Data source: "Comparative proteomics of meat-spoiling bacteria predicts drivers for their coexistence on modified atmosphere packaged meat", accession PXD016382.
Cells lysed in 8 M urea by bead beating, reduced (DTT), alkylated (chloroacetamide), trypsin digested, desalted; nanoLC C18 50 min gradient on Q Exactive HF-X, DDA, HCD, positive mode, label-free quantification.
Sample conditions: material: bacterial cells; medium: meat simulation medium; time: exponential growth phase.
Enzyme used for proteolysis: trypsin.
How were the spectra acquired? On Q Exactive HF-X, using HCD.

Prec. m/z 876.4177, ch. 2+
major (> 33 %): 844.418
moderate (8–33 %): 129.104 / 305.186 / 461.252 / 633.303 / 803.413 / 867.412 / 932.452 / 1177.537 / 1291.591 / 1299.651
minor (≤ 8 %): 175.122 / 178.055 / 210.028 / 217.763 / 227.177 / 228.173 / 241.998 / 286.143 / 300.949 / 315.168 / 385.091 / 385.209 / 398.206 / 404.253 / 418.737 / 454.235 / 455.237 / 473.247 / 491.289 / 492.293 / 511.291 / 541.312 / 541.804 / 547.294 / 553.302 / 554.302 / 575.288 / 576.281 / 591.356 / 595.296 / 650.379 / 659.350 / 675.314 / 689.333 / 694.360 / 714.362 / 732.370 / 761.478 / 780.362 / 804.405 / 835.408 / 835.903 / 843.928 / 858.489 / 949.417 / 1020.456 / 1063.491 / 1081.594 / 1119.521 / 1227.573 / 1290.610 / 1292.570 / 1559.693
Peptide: KGEM[+15.9949]INMEAVGN[+0.9840]GQTR
How sure: firm, 99%
Other possibilities: none
Calculated mass: 1750.7978 Da | Explained intensity: 58% | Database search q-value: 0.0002
Identified fragments:
* 175.12 = y1
* 315.17 = b3
* 398.21 = b4-CH4SO
* 461.25 = y4
* 511.29 = b5-CH4SO
* 547.29 = a5
* 575.29 = b5
* 576.28 = y5
* 633.30 = y6
* 689.33 = b6
* 714.36 = y7-H2O
* 732.37 = y7
* 780.36 = b15-H2O^2
* 803.41 = y8
* 844.42 = p-CH4SO^2
* 867.41 = p-H2O^2
* 932.45 = y9
* 949.42 = b8
* 1020.46 = b9
* 1063.49 = y10
* 1119.52 = b10
* 1177.54 = y11
* 1227.57 = b12-CH4SO
* 1290.61 = y12
* 1291.59 = b12
* 1559.69 = b15-H2O